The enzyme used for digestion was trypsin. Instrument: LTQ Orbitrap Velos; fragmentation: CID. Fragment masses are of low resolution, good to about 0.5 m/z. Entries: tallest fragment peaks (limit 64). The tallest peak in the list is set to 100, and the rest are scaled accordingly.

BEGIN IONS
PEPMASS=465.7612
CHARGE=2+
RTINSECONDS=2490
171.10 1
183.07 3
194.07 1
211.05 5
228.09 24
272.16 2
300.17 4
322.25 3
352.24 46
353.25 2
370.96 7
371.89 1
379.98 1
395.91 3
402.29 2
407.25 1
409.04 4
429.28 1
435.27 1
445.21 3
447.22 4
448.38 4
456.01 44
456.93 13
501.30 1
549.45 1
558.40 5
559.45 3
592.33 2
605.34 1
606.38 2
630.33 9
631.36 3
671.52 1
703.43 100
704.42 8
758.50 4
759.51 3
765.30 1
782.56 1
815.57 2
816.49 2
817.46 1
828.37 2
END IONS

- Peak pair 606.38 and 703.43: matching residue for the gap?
  They sit 97.05 apart, and that matches proline (P) (residue mass 97.05).

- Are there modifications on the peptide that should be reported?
  No, there is none to report.

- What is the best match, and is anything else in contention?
  LNPGNIFR - near certain

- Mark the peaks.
  - y(2), 322.25
- y(5), 606.38
- y(6), 703.43
- y(6)^2, 352.24
- b(2), 228.09
- b(2)-NH3, 211.05
- b(6)-NH3, 592.33
- y(6) 13C, 704.42

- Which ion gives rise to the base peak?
  m/z 703.43 = y(6); the last 6 residues (PGNIFR), charge 1+.